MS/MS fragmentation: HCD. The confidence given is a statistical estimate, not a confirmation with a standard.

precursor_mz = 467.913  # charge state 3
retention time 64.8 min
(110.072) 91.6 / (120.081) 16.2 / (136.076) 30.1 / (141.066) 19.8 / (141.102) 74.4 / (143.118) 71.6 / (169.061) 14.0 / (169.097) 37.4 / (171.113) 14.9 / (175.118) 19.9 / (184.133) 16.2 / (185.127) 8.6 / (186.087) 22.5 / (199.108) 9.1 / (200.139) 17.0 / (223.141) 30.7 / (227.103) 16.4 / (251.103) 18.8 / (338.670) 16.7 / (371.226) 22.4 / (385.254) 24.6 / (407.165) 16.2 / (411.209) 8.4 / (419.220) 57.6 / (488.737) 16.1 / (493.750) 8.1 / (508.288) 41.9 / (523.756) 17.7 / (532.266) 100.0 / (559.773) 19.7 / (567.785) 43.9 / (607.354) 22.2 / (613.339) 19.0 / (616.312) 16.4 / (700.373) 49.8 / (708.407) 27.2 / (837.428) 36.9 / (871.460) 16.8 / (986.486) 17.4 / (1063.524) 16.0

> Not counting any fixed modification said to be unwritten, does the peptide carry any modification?
The answer is no.

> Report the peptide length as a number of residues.
It has 13 residues.

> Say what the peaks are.
- 175.118: y1 +R
- 385.254: y3 +PL
- 613.339: y5 +NN
- 700.373: y6 +S
- 837.428: y7 +H
- 419.220: y7²⁺
- 1063.524: y9 +PE
- 532.266: y9²⁺
- 567.785: y10²⁺ +A
- 616.312: y11²⁺ +P
- 411.209: y11³⁺
- 171.113: b2 +GL
- 523.756: y9-NH3²⁺
- 143.118: a2
- 141.102: int. PA-CO
- 169.097: int. PA
- 199.108: int. PE-CO
- 227.103: int. PE
- 110.072: immonium H

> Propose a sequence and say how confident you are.
- GLPAPEHSNNPLR [0.99]